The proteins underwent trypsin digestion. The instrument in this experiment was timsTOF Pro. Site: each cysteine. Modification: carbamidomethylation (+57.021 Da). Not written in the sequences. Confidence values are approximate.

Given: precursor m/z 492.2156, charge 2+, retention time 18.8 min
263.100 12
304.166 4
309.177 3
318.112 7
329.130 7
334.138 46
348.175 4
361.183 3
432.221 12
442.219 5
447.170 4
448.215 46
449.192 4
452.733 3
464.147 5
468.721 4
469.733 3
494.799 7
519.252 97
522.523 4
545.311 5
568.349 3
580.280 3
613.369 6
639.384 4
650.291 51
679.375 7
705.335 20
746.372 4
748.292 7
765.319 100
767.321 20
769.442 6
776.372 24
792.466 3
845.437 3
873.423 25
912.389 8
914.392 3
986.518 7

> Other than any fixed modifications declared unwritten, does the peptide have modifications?
The answer is no.

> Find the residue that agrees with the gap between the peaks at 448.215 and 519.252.
A residue mass of 71.037, that of alanine (A), matches the observed gap of 71.037.

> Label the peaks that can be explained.
y4 448.215
y5 +A 519.252
y6 +M 650.291
y7 +D 765.319
y8 +F 912.389
b3 +AFD 334.138
y7-NH3 748.292
b4-H2O 447.170
internal FD 263.100
internal DMA 318.112

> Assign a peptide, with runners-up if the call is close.
1. AFDMAASDR (very high, 99%)

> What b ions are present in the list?
b3.

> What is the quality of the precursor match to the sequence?
The calculated value is m/z 492.2162, and the resulting error is -1.2 ppm.